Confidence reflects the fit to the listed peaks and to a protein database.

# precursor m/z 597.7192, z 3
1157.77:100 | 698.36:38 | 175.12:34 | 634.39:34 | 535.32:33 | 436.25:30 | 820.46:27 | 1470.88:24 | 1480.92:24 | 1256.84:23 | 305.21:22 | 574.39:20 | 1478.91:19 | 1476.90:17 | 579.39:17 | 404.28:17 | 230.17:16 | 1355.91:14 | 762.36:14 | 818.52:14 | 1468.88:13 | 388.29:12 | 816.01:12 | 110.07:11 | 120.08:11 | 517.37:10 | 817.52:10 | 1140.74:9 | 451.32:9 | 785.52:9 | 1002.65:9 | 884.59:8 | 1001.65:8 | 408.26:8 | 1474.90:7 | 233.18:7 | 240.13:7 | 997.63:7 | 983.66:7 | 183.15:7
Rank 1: (tmtpro)-MVVPAALK(tmtpro)VVR, 90%
PTMs: a TMTpro tag on the N-terminus and a TMTpro tag on K8 | Formula: C70[13C]14H149N17[15N]4O18S | Precursor mass error: -5.8 ppm | Bonds covered: 4 of 10 | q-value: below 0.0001 | Order not shown by the fragments: P4-V10
Peak labels: 175.12 -> y1 | 1157.77 -> y8 | 579.39 -> y8^2 | 1256.84 -> y9 | 1355.91 -> y10 | 436.25 -> b1 | 535.32 -> b2 | 634.39 -> b3 | 1140.74 -> y8-NH3 | 408.26 -> a1 | 240.13 -> int(PAA) | 785.52 -> int(PAALK(tmtpro)) | 884.59 -> int(PAALK(tmtpro)V) | 305.21 -> intact tag

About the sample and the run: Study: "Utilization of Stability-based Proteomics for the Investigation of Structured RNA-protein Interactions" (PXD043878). Sample origin: Homo sapiens. Recorded for this sample: strain: LNCaP; material: nuclear lysate. Proteins were proteolysed with trypsin. Precursors were fragmented using HCD; instrument: Orbitrap Exploris 480.